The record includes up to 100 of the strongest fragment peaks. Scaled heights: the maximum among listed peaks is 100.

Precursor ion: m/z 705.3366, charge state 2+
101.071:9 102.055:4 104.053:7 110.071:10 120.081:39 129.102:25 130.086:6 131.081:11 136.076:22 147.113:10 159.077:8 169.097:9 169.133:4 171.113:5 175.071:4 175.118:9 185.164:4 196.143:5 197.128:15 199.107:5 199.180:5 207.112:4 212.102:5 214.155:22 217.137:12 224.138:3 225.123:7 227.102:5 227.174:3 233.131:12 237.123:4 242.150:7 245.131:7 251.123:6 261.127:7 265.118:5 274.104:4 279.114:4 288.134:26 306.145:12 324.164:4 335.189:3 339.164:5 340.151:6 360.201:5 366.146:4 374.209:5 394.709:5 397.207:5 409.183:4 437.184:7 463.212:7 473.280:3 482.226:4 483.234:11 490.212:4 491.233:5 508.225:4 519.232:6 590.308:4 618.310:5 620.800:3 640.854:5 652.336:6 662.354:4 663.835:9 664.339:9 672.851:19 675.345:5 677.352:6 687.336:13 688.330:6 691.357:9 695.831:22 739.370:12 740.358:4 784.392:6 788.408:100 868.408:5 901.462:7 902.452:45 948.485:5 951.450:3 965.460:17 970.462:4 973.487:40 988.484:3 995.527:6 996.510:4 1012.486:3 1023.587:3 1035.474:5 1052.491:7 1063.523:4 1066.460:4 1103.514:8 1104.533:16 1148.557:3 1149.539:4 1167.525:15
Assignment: ASFMANPSMINAR
How sure: very high, 99%
Modifications: none | Monoisotopic mass: 1408.6591 Da | Error: -0.3 ppm | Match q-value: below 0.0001 | Precursor neutral mass: 1408.659 Da
Fragment ions: 104.053 is M immonium, 120.081 is F immonium, 131.081 is a2, 159.077 is b2, 175.118 is y1, 288.134 is b3-18, 306.145 is b3, 360.201 is y3, 366.146 is internal SFM, 394.709 is y7^2, 437.184 is b4, 473.280 is y4, 490.212 is b5-18, 508.225 is b5, 691.357 is y6, 788.408 is y7, 902.452 is y8, 973.487 is y9, 1104.533 is y10

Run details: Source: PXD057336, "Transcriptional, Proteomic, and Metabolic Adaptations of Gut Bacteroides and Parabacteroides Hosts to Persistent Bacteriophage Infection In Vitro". Proteins were proteolysed with trypsin. The fragmentation method was HCD, and the measurements were made on Orbitrap Exploris 480.